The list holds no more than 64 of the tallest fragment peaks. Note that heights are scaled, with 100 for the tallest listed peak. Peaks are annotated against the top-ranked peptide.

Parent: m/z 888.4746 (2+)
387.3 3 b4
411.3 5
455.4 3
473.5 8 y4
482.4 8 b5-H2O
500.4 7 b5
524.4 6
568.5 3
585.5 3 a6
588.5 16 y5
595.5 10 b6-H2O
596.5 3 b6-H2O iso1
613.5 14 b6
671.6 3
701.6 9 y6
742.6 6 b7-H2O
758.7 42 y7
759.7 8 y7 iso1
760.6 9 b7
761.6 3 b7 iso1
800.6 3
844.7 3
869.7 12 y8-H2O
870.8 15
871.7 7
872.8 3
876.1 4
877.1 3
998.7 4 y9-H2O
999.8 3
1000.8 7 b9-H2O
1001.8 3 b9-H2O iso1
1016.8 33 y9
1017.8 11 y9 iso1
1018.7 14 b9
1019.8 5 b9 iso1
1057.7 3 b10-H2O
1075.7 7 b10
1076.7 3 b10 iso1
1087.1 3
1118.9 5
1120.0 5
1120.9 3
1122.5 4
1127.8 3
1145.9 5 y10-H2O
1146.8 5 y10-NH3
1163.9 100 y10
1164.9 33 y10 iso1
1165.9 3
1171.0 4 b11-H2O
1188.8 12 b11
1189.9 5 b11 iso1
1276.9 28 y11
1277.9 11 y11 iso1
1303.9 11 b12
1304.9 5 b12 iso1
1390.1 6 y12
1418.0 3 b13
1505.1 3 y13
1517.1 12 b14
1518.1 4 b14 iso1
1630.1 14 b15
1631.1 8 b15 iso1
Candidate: ASLDLIFEEGLDNVIK
How sure: confident
Alternatives: n/a
Modified residues: none; Theoretical neutral mass: 1774.9353 Da; Mass error: -0.4 ppm; Explained intensity: 86%; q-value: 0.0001; Neutral mass: 1774.935 Da; Order not shown by the fragments: A1-L3

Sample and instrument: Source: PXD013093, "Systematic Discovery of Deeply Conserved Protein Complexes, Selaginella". Derived from Selaginella moellendorffii. The sample: run type: fraction series; material: green tissue; extract: native protein extract, size exclusion chromatography; fraction: SEC fraction 20. Cleavage enzyme: trypsin. The experiment used Orbitrap Fusion Lumos as its mass spectrometer. Fragment masses are of low resolution, good to about 0.5 m/z.